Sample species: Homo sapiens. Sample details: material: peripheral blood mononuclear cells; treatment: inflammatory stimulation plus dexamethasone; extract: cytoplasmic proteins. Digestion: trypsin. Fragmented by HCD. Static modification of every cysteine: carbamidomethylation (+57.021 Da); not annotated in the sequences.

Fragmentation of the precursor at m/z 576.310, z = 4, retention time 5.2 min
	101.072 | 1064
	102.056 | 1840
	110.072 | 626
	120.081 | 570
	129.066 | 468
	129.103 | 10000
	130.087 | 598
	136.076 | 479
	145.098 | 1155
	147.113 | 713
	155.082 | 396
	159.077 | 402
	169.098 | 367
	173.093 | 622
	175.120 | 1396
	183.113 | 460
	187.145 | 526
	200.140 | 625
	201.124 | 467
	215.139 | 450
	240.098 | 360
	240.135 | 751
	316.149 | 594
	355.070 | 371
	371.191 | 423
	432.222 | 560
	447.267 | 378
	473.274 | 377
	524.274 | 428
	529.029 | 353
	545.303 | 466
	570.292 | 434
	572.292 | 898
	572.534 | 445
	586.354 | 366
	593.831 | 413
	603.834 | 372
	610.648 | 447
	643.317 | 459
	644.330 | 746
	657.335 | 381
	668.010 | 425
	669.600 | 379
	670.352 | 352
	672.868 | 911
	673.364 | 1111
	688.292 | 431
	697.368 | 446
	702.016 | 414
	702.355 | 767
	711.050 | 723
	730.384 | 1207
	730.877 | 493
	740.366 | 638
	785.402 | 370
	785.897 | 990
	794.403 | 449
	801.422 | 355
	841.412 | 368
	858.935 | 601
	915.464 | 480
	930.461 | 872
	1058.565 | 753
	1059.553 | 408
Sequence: TAKATLEQDSAKKEQQLQER
Estimated probability: 90%
PTMs: none | Molecular formula: C95H164N30O36 | Explained intensity: 40% | Cleavages seen: 16 of 19 | Neutral mass: 2301.211 Da | Residues the ladder does not order: T1-A2, S10-A11, Q18-E19
Annotated peaks:
imm(Q) 101.072
imm(E) 102.056
a2 145.098
b2-H2O 155.082
b2 173.093
y1 175.120
internal-LEQ 371.191
y3 432.222
b5 473.274
y4 545.303
b6 586.354
y9++ 593.831
y15+++ 610.648
y16+++ 644.330
y17+++ 668.010
y11++ 672.868
y5 673.364
y12++ 730.384
y13-H2O++ 785.402
y13-NH3++ 785.897
y13++ 794.403
y6 801.422
y14++ 858.935
y15++ 915.464
y7 930.461
y8 1058.565